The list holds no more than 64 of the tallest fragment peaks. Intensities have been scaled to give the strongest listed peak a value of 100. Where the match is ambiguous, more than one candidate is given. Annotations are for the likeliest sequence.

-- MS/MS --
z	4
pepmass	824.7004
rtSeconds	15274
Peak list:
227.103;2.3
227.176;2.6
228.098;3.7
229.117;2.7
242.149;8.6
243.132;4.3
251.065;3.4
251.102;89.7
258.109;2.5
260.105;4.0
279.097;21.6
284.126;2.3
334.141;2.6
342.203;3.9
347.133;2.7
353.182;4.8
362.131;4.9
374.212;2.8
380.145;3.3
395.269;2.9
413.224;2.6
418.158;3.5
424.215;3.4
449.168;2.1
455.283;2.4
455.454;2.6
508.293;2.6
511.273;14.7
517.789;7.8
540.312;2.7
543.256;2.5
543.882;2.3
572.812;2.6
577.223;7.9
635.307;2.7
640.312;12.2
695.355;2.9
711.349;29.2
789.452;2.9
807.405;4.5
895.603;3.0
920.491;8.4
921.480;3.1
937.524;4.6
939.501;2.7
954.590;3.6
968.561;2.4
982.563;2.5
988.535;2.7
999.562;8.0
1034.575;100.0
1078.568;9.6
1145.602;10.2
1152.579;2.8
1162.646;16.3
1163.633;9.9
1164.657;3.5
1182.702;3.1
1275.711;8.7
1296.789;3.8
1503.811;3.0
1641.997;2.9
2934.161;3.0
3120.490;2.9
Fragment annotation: int. LI at 227.18, int. EV at 229.12, int. LQ at 242.15, int. EL at 243.13, a_2 at 251.10, int. GAM at 260.11, b_2 at 279.10, int. IEV at 342.20, b_3-H2O at 362.13, y_3 at 374.21, b_3 at 380.15, b_4-H2O at 449.17, int. LIEV at 455.28, y_4 at 511.27, y_9++ at 517.79, y_10-H2O++ at 572.81, b_6-H2O at 577.22, y_5 at 640.31, y_6 at 711.35, y_7-NH3 at 807.41, y_8-NH3 at 920.49, y_8 at 937.52, y_9 at 1034.58, y_10-NH3 at 1145.60, y_10 at 1162.65, y_11 at 1275.71, y_13 at 1503.81
Top candidate: DYTSGAMLTGELKKALIEVLQPLIAEHQAR
Probability correct: 0.90
Other contenders: n/a
Precursor error: +2.4 ppm; Cleavages seen: 11 of 29; Species: Homo sapiens; Neutral mass: 3294.772 Da; Order not fixed by the main ion series: D1-Y2, S4-I17, E18-V19, Q28-R30

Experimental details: The sample was prepared from Homo sapiens. Sample details: material: colon mucosa biopsy; clinical group: rheumatoid arthritis, gastrointestinal healthy; method: label-free LC-MS/MS, Q Exactive Plus, positive DDA. Protease used: trypsin. Fragmentation mode: HCD.